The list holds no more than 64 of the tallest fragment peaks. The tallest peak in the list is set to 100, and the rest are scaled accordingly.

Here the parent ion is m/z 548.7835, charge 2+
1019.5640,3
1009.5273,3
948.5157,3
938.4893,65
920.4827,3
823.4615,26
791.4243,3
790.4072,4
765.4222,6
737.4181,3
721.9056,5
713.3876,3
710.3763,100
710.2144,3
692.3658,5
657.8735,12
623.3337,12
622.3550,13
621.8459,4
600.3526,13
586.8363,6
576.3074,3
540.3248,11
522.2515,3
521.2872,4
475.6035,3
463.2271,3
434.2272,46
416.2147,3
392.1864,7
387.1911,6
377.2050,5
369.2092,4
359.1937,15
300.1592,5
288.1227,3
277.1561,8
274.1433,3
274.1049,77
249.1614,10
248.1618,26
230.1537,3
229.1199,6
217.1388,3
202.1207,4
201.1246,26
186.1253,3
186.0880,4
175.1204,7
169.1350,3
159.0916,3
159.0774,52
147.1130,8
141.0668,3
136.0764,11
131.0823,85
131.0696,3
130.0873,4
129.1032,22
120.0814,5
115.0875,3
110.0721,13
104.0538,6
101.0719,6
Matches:
- SADIYLGETK (prob. 99%)
Molecular formula: C48H77N11O18
Calculated monoisotopic mass: 1095.5448 Da
Precursor mass error: +7.0 ppm
Matched intensity: 77%
From protein: Phenylalanine--tRNA ligase beta subunit (pheT, A0A8S0WEA0)
Protein positions: 656-665
Species: Acididesulfobacillus acetoxydans
Residues whose order the peaks leave open: Y5-L6
Peak assignments: 147.1130: y(1)+, 248.1618: y(2)+, 377.2050: y(3)+, 434.2272: y(4)+, 710.3763: y(6)+, 823.4615: y(7)+, 938.4893: y(8)+, 1009.5273: y(9)+, 159.0774: b(2)+, 274.1049: b(3)+, 387.1911: b(4)+, 129.1032: y(1)-H2O+, 130.0873: y(1)-NH3+, 230.1537: y(2)-H2O+, 359.1937: y(3)-H2O+, 416.2147: y(4)-H2O+, 692.3658: y(6)-H2O+, 920.4827: y(8)-H2O+, 141.0668: b(2)-H2O+, 131.0823: a(2)+, 201.1246: int DI-CO, 229.1199: int DI, 249.1614: int IY-CO, 277.1561: int IY, 288.1227: int GET, 300.1592: int ADI, 392.1864: int DIY, 136.0764: imm(Y)

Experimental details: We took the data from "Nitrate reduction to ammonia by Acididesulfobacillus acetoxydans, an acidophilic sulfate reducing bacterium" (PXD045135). organism=Acididesulfobacillus acetoxydans. Experimental condition: strain: DSM 29876; material: cells; medium: anoxic basal medium with glycerol and yeast extract; time: mid-exponential phase; treatment: nitrate as electron acceptor (20 mM nitrate). The peptides come from proteins digested with trypsin. Setup: Orbitrap Exploris 480, HCD.